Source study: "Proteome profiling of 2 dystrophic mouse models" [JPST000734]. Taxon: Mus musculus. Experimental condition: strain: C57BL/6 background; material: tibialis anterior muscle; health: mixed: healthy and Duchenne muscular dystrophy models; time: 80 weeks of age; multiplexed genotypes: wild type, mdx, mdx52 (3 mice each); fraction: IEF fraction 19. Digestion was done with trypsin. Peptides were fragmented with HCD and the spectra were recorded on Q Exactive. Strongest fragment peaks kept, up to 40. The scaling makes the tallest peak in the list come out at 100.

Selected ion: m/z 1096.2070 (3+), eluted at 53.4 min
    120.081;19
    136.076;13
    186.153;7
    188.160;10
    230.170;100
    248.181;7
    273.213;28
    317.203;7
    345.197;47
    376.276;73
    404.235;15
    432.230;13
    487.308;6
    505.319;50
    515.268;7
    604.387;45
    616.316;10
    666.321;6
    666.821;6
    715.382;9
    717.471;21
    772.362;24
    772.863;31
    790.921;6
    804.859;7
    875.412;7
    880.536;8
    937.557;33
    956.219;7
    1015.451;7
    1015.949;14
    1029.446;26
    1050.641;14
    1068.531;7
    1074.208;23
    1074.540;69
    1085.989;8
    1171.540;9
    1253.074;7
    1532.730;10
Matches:
  [TMT6plex]-DSMTVC[Carbamidomethyl]WNRPDSDGGSEIIGYIVEK[TMT6plex], fairly high
Mods: a TMT 6/10/11-plex tag on the N-terminus, carbamidomethylation on C6 and a TMT 6/10/11-plex tag on K25 | Error: -1.8 ppm | Intensity explained: 55% | Bonds covered: 9 of 24 | From protein: Titin (Ttn, A2ASS6) | Residues: 25622-25646 | Species: Mus musculus | Order not shown by the fragments: M3-I18
Interpreted peaks:
* 136.076 = immonium Y
* 230.170 = cleaved tag
* 317.203 = a1
* 345.197 = b1
* 376.276 = y1
* 404.235 = a2
* 432.230 = b2
* 487.308 = y2-H2O
* 505.319 = y2
* 604.387 = y3
* 717.471 = y4
* 880.536 = y5
* 937.557 = y6
* 1050.641 = y7